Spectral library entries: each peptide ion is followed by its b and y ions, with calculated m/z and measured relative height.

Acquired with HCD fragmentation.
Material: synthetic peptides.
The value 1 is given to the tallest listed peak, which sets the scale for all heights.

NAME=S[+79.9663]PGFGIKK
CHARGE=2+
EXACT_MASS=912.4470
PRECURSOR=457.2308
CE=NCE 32
147.113:0.39 y1
265.058:0.10 b2
275.208:0.26 y2
296.694:0.06 y5(2+)
322.080:0.03 b3
325.205:0.02 y6(2+)
373.732:0.81 y7(2+)
388.292:0.04 y3
445.313:0.28 y4
592.382:1.00 y5
649.403:0.52 y6
746.456:0.21 y7
//

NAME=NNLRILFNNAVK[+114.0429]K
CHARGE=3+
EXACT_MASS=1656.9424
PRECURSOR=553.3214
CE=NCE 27
147.113:0.13 y1
229.093:0.31 b2
244.663:0.01 y3(2+)
249.643:0.04 b4(2+)
280.182:0.03 y4(2+)
306.185:0.07 b5(2+)
337.203:0.05 y5(2+)
342.177:0.04 b3
362.727:0.11 b6(2+)
389.251:0.46 y2
394.225:0.10 y6(2+)
436.261:0.06 b7(2+)
467.759:0.10 y7(2+)
488.319:1.00 y3
493.283:0.16 b8(2+)
498.278:0.17 b4
524.301:0.05 y8(2+)
550.304:0.33 b9(2+)
559.356:0.60 y4
585.823:0.23 b10(2+)
611.362:0.38 b5
658.893:0.19 y10(2+)
673.399:0.49 y5
715.436:0.50 y11(2+)
724.446:0.69 b6
756.426:0.04 b12(2+)
772.457:0.36 y12(2+)
787.442:0.36 y6
871.515:0.52 b7
934.510:0.25 y7
985.558:0.25 b8
1047.595:0.02 y8
1099.601:0.04 b9
1170.638:0.02 b10
//

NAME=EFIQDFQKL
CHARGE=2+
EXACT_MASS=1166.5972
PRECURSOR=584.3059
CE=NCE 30
132.102:0.10 y1
260.197:0.80 y2
268.166:0.01 y4(2+)
277.118:0.81 b2
388.255:0.16 y3
389.708:0.08 y6(2+)
390.202:0.10 b3
446.250:0.17 y7(2+)
519.785:0.03 y8(2+)
535.324:0.28 y4
650.351:0.84 y5
778.409:1.00 y6
780.356:0.04 b6
891.493:0.78 y7
908.415:0.03 b7
1038.562:0.04 y8
//

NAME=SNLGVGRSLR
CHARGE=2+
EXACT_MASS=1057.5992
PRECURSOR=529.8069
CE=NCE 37
175.119:0.55 y1
202.082:1.00 b2
288.203:0.04 y2
294.682:0.02 y5(2+)
315.166:0.08 b3
344.217:0.01 y6(2+)
372.188:0.12 b4
372.727:0.10 y7(2+)
375.235:0.12 y3
429.269:0.16 y8(2+)
471.256:0.02 b5
486.291:0.08 y9(2+)
531.336:0.02 y4
588.358:0.13 y5
687.426:0.03 y6
744.448:0.16 y7
771.411:0.11 b8
857.532:0.11 y8
884.495:0.13 b9
//

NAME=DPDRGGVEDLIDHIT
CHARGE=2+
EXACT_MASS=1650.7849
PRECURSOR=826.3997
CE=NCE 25
233.150:0.01 y2
370.208:0.07 y3
485.235:0.06 y4
598.320:0.01 y5
641.799:0.02 b12(2+)
662.846:0.05 y12(2+)
710.329:0.57 b13(2+)
711.404:0.04 y6
720.360:0.03 y13(2+)
766.871:0.63 b14(2+)
768.886:1.00 y14(2+)
941.396:0.05 b9
1054.480:0.02 b10
1167.564:0.08 b11
1168.584:0.03 y11
1282.591:0.10 b12
1419.650:0.01 b13
//

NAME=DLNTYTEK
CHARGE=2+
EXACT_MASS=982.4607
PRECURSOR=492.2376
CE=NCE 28
147.113:0.06 y1
229.118:0.39 b2
276.155:0.06 y2
343.161:0.05 b3
377.203:0.17 y3
378.182:0.02 y6(2+)
434.724:0.02 y7(2+)
444.209:0.03 b4
540.266:0.16 y4
641.314:0.29 y5
755.357:1.00 y6
//

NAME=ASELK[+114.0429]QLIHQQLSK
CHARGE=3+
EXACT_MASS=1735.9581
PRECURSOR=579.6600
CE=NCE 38
147.113:0.41 y1
159.076:0.40 b2
234.145:0.62 y2
288.119:0.23 b3
347.229:0.25 y3
370.706:0.40 y6(2+)
475.287:0.16 y4
603.346:0.54 y5
668.888:0.22 y10(2+)
725.430:0.21 y11(2+)
740.405:1.00 y6
853.489:0.38 y7
966.573:0.42 y8
1094.632:0.28 y9
//

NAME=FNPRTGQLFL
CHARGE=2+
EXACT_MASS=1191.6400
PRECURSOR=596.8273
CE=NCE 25
132.102:0.10 y1
262.119:0.43 b2
279.170:0.55 y2
392.254:0.03 y3
401.204:0.06 b7(2+)
457.746:0.43 b8(2+)
466.272:0.32 y8(2+)
515.273:0.05 b4
531.280:0.47 b9(2+)
616.320:0.02 b5
673.342:0.02 b6
678.382:0.03 y6
801.400:0.22 b7
834.483:0.02 y7
914.484:1.00 b8
931.536:0.81 y8
1045.579:0.04 y9
1061.553:0.13 b9
//

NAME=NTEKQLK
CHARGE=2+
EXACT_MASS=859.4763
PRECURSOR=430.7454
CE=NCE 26
147.113:0.54 y1
216.098:0.34 b2
260.197:0.20 y2
345.140:0.04 b3
373.724:0.82 y6(2+)
388.255:0.16 y3
473.235:0.06 b4
516.350:0.37 y4
601.294:0.14 b5
645.393:1.00 y5
714.378:0.17 b6
746.441:0.39 y6
//

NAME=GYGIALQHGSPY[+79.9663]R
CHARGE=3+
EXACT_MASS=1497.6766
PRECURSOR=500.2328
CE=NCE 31
175.119:0.11 y1
221.092:0.25 b2
278.114:0.22 b3
398.661:0.33 y6(2+)
462.690:0.07 y7(2+)
515.201:0.20 y3
519.232:0.21 y8(2+)
554.750:0.67 y9(2+)
602.233:0.12 y4
611.292:0.14 y10(2+)
639.803:1.00 y11(2+)
659.255:0.55 y5
796.314:0.50 y6
1037.456:0.03 y8
//

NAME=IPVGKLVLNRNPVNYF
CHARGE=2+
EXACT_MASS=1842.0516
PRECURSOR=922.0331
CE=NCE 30
166.086:0.03 y1
211.144:0.83 b2
310.213:0.36 b3
329.150:0.23 y2
367.234:0.26 b4
443.193:0.12 y3
495.329:0.81 b5
545.858:0.04 b10(2+)
602.880:0.31 b11(2+)
608.413:0.57 b6
639.314:0.40 y5
651.406:0.28 b12(2+)
700.940:0.64 b13(2+)
707.481:0.53 b7
738.920:0.08 y12(2+)
753.357:0.08 y6
757.962:1.00 b14(2+)
767.430:0.24 y13(2+)
816.965:0.10 y14(2+)
820.565:0.21 b8
839.494:0.62 b15(2+)
865.491:0.84 y15(2+)
909.458:0.20 y7
934.608:0.07 b9
1023.501:0.48 y8
1090.709:0.12 b10
1136.585:0.73 y9
1204.752:0.36 b11
1235.653:0.74 y10
1348.737:0.74 y11
1400.874:0.16 b13
1476.832:0.09 y12
1514.917:0.03 b14
1533.854:0.29 y13
1632.922:0.16 y14
//

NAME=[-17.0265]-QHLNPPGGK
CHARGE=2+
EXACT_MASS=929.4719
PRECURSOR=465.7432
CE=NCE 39
147.113:0.05 y1
204.134:0.07 y2
228.134:0.03 y5(2+)
249.098:1.00 b2
261.156:0.11 y3
358.208:0.34 y4
362.182:0.19 b3
455.261:0.64 y5
476.225:0.15 b4
569.304:0.06 y6
573.278:0.03 b5
682.388:0.02 y7
//

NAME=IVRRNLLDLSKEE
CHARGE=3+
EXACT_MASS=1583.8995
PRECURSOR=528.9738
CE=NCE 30
148.060:0.28 y1
213.160:0.02 b2
263.185:0.02 b4(2+)
277.103:0.06 y2
320.206:0.02 b5(2+)
376.748:0.01 b6(2+)
405.198:0.04 y3
433.290:0.03 b7(2+)
490.804:0.61 b8(2+)
492.230:0.03 y4
547.346:0.16 b9(2+)
590.862:0.48 b10(2+)
605.314:0.08 y5
654.909:1.00 b11(2+)
719.430:0.25 b12(2+)
720.341:0.03 y6
//

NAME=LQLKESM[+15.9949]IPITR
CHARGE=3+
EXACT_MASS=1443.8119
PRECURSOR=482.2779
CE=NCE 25
175.119:0.02 y1
242.150:0.19 b2
243.655:0.28 y4(2+)
276.167:0.03 y2
355.234:0.02 b3
389.251:0.05 y3
423.723:0.18 b7(2+)
480.265:0.03 b8(2+)
481.752:0.01 y8(2+)
486.303:1.00 y4
545.800:0.07 y9(2+)
599.388:0.06 y5
602.342:0.42 y10(2+)
666.371:0.08 y11(2+)
699.404:0.02 b6
833.455:0.02 y7
846.439:0.18 b7
959.523:0.03 b8
962.498:0.03 y8
//